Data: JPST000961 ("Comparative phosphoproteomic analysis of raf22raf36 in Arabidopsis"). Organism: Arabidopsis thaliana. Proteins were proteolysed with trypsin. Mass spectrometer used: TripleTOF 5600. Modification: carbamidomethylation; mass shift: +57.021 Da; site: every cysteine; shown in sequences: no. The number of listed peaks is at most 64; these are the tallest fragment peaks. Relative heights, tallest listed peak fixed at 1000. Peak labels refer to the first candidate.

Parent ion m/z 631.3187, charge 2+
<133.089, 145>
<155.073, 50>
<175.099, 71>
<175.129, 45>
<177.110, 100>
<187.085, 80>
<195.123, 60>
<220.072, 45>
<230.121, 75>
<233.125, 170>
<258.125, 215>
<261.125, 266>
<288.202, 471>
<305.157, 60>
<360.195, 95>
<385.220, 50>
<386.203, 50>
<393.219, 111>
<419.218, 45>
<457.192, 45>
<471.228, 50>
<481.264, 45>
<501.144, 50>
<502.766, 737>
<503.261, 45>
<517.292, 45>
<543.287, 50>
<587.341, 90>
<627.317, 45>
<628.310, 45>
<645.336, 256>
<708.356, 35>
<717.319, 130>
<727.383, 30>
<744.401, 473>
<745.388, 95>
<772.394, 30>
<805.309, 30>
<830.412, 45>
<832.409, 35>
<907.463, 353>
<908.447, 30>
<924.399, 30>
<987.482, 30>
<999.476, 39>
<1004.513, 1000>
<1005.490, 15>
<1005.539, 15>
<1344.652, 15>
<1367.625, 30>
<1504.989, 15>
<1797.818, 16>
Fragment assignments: b2 258.125; int(PY) 261.125; y2 288.202; int(PYV) 360.195; y3-H2O 385.220; y3-NH3 386.203; y8++ 502.766; y5-H2O 627.317; y5-NH3 628.310; y5 645.336; int(PYVQND) 717.319; y6-NH3 727.383; y6 744.401; y7 907.463; y8-NH3 987.482; y8 1004.513
Rank 1: AWPYVQNDLR
Confidence: 99%
PTMs: none
Elemental formula: C58H84N16O16
Monoisotopic mass: 1260.6251 Da
Share of listed intensity explained: 68%
Bond coverage: 5 of 9
Observed mass: 1260.623 Da
Order taken from the database: A1-W2, Q6-D8, L9-R10